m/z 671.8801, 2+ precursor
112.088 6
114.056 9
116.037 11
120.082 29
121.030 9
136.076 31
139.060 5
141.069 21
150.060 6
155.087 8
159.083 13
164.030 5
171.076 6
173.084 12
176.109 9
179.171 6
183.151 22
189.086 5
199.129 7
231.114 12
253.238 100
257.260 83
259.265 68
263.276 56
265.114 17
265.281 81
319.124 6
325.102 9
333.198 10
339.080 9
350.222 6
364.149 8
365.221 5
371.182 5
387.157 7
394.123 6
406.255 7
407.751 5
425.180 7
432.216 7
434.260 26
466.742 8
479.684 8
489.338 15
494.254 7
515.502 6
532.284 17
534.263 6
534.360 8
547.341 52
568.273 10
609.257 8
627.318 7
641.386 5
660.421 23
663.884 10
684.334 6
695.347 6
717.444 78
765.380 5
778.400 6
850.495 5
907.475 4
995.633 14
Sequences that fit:
* (tmtpro)-ELLGPPLGEN [0.99]
Formula: C54[13C]7H100N12[15N]2O19
Explained intensity: 19%
Residues the ladder does not order: G8-N10
Peak annotations: y3 (319.124) | a1 (406.255) | y4 (432.216) | b1 (434.260) | b2 (547.341) | b3 (660.421) | b4 (717.444) | y8-H2O (778.400)

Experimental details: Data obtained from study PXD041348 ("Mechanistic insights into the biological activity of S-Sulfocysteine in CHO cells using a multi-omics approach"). Material from Cricetulus griseus was analysed. Sample details: run type: fraction series; strain: CHO-K1 GS; material: cells; extract: tryptic peptides, high pH reversed-phase fraction; fraction: fraction 2. Protein cleavage by trypsin. Measured on timsTOF Pro.